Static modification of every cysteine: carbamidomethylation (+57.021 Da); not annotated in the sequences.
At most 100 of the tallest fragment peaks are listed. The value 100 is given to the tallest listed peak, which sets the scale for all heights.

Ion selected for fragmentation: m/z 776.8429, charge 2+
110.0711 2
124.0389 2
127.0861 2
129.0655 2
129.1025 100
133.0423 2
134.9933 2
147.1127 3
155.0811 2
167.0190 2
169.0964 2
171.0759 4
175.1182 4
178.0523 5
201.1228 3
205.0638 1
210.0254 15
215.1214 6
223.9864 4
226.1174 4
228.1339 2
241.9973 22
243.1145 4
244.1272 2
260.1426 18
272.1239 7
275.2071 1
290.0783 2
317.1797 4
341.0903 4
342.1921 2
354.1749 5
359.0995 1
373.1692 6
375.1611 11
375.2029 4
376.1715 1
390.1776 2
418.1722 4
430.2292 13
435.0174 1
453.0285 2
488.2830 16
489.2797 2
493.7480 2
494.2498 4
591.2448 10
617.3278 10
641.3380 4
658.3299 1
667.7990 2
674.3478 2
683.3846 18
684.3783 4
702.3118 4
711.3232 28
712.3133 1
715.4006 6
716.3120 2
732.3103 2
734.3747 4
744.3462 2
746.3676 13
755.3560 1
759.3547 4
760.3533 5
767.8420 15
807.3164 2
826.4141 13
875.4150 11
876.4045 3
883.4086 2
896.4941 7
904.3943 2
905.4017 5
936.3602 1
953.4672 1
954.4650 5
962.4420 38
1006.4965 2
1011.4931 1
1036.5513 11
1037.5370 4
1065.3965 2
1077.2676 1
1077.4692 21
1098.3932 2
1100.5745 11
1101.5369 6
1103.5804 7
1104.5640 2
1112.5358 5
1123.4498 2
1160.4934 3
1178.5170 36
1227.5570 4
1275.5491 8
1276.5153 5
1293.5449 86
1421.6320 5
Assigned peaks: {"y3 +REA": 375.2029, "y4 +I": 488.2830, "y5 +E": 617.3278, "y6 +E": 746.3676, "y7 +E": 875.4150, "y8 +S": 962.4420, "y9 +D": 1077.4692, "y10 +T": 1178.5170, "y11 +D": 1293.5449, "y12 +K": 1421.6320, "y12++": 711.3232, "b2 +MK": 260.1426, "b5 +DTD": 591.2448, "b7 +SE": 807.3164, "b8 +E": 936.3602, "b9 +E": 1065.3965, "b11++ +IR": 667.7990, "y11-NH3": 1276.5153, "y12-H2O++": 702.3118, "b2-NH3": 243.1145, "parent-H2O++": 767.8420, "internal-KD": 244.1272}
Assignment: MKDTDSEEEIREA
Match probability: 99%
Modified residues: none; Monoisotopic mass: 1551.6723 Da; Error: -0.7 ppm; Share of listed intensity explained: 44%; Neutral mass: 1551.671 Da; Residues the ladder does not order: E12-A13

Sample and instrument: The sample is from Homo sapiens. Sample conditions: material: lung tissue; clinical group: lung adenocarcinoma tumor; method: nanoLC-MS/MS, Q Exactive Plus, data-dependent, label-free. These are HCD spectra.